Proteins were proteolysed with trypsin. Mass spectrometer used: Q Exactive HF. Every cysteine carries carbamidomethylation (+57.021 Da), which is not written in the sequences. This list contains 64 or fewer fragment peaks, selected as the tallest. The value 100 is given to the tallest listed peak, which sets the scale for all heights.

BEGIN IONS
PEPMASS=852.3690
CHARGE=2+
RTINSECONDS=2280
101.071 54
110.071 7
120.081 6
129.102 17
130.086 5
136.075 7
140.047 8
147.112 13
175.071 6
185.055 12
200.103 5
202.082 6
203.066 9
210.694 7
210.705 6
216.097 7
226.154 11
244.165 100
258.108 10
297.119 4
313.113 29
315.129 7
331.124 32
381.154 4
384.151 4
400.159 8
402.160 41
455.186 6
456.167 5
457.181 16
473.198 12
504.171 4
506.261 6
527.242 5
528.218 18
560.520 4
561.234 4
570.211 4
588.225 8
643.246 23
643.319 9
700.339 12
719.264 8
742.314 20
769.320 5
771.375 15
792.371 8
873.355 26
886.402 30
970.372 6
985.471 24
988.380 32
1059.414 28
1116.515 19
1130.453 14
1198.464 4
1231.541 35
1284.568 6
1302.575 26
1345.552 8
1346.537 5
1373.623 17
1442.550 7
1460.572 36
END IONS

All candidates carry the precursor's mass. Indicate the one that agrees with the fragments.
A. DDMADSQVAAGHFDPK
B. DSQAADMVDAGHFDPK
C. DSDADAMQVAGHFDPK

It is B, DSQAADMVDAGHFDPK. Per candidate, the matched b and y ions number 9 for A, 20 for B and 10 for C.

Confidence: confident
Fragment assignments: 147.112 y1 | 244.165 y2 | 506.261 y4 | 643.319 y5 | 700.339 y6 | 771.375 y7 | 886.402 y8 | 985.471 y9 | 1116.515 y10 | 1231.541 y11 | 1302.575 y12 | 1373.623 y13 | 203.066 b2 | 331.124 b3 | 402.160 b4 | 473.198 b5 | 588.225 b6 | 719.264 b7 | 1345.552 b13 | 1460.572 b14 | 129.102 y1-H2O | 130.086 y1-NH3 | 226.154 y2-H2O | 1284.568 y12-H2O | 185.055 b2-H2O | 313.113 b3-H2O | 384.151 b4-H2O | 455.186 b5-H2O | 456.167 b5-NH3 | 570.211 b6-H2O | 1442.550 b14-H2O | 175.071 a2 | 200.103 QA internal | 216.097 SQ internal | 258.108 AAD internal | 381.154 DAGH internal | 400.159 HFD internal | 457.181 GHFD internal | 101.071 immonium Q | 110.071 immonium H | 120.081 immonium F